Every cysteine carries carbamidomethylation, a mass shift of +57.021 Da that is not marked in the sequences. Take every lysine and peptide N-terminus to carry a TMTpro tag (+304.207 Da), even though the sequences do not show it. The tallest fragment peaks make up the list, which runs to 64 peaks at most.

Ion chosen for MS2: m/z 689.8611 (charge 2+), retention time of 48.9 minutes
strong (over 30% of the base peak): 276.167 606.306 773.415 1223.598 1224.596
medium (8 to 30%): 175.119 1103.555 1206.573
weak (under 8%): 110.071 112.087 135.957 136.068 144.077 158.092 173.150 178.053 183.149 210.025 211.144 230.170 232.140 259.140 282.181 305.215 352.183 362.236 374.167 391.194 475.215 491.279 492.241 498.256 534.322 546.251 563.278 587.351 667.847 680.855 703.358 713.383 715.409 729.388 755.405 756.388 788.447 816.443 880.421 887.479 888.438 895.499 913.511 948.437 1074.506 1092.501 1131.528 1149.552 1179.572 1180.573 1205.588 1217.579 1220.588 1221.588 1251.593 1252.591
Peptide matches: {"GEDPLATDTR": "firm, 99%"}
Modified residues: only the fixed ones; Molecular formula: C51[13C]7H96N14[15N]2O22; Precursor error: +1.1 ppm; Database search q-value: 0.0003; Source protein: Titin (Ttn, A2ASS6); Neutral mass: 1377.708 Da; Residues the ladder does not order: none
Identified fragments:
y1: 175.119
y2: 276.167
y3: 391.194
y4: 492.241
y5: 563.278
y7: 773.415
y8: 888.438
b1: 362.236
b2: 491.279
b3: 606.306
b4: 703.358
b5: 816.443
b6: 887.479
b8: 1103.555
y1-NH3: 158.092
y2-NH3: 259.140
y3-NH3: 374.167
y4-NH3: 475.215
y5-NH3: 546.251
y7-H2O: 755.405
y7-NH3: 756.388
a5: 788.447
p-H2O^2: 680.855
int PL-CO: 183.149
int PL: 211.144
int PLA: 282.181
int PLATD: 498.256
immonium R-NH3: 112.087
whole tag: 305.215

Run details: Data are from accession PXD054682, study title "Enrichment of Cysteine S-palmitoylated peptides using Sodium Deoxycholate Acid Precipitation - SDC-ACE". The study covers Acyrthosiphon pisum and Mus musculus. Conditions of this sample: material: tissue membrane protein fraction (pooled TMT mix of six tissues); tmt channels: kidney, heart, brain, liver, brown adipose tissue, white adipose tissue (2 replicates each), tissue mixture; extract: SDC-ACE enriched de-palmitoylated peptides; method: TMTpro labelling, high pH RP fractionation, Orbitrap Exploris 480, HCD; fraction: high pH fraction 05. Protein digestion was performed with trypsin. Tandem mass spectra were obtained by HCD.